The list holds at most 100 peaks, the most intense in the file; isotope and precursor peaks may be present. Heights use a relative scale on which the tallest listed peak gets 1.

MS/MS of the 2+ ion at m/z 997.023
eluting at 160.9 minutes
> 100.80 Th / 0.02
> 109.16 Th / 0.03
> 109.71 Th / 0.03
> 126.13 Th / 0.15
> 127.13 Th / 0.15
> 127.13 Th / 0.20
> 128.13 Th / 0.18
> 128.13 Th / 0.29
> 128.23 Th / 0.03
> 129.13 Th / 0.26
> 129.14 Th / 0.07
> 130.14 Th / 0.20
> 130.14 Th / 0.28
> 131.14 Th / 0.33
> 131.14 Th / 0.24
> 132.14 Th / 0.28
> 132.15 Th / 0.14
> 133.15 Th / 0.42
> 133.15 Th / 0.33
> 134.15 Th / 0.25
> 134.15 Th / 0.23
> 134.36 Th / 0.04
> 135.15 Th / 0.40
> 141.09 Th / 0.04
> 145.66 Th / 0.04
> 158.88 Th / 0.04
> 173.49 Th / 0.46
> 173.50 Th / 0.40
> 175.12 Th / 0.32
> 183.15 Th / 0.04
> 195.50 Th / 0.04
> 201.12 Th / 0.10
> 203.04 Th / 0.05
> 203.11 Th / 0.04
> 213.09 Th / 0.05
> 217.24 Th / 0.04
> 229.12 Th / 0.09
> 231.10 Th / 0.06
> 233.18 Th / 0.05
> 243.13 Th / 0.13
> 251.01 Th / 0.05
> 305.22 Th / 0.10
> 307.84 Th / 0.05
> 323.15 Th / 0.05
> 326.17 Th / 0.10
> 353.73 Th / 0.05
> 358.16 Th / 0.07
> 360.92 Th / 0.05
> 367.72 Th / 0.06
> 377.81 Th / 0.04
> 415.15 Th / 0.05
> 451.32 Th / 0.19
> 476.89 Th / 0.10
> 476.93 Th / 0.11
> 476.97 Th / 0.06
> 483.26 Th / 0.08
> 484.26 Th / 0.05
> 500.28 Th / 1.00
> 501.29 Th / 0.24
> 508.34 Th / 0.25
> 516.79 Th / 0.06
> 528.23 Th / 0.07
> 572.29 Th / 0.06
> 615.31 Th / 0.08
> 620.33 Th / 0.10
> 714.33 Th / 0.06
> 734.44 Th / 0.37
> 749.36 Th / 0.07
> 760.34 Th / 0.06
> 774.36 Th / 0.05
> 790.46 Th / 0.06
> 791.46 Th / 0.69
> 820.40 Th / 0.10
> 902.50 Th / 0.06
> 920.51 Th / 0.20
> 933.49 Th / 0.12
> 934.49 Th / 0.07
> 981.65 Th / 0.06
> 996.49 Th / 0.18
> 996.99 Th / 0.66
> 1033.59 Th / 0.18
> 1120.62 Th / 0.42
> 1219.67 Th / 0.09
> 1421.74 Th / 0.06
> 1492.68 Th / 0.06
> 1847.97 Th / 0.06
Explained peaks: y1 +K(+304.21) (451.32) | y2 +G (508.34) | y4 +PE (734.44) | y5 +G (791.46) | y6 +E (920.51) | y7 +L (1033.59) | y8 +S (1120.62) | y11 +SDV (1421.74) | b2 +LD (229.12) | b5 +IET (572.29) | b7 +SD (774.36) | y6-18 (902.50) | a2 (201.12) | int(DIE) (358.16) | intact tag (305.22) | reporter (126.13) | reporter (127.13) | reporter (127.13) | reporter (128.13) | reporter (128.13) | reporter (129.13) | reporter (129.14) | reporter (130.14) | reporter (130.14) | reporter (131.14) | reporter (131.14) | reporter (132.14) | reporter (132.15) | reporter (133.15) | reporter (133.15) | reporter (134.15) | reporter (134.15) | reporter (135.15)
Top hit: LDIETSDVSLEGPEGK(+304.21)
Confidence: 99%
PTMs: a TMTpro tag on K16; Elemental formula: C79[13C]7H142N18[15N]2O33; Explained intensity: 55%; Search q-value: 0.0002; Species: Mus musculus; Measured neutral mass: 1992.031 Da

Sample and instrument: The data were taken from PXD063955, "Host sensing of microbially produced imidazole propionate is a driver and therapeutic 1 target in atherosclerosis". Species: Mus musculus. The study tests whether the microbial metabolite imidazole propionate (ImP) drives atherosclerosis through the imidazoline-1 receptor in myeloid cells. Mouse bone marrow-derived macrophages and embryonic fibroblasts were treated in vitro with or without ImP (10 µM), with or without the receptor antagonist AGN192403, for 3 h, then analysed by proteomics and phosphoproteomics. The digest was prepared with trypsin. Acquisition: HCD on Orbitrap Fusion.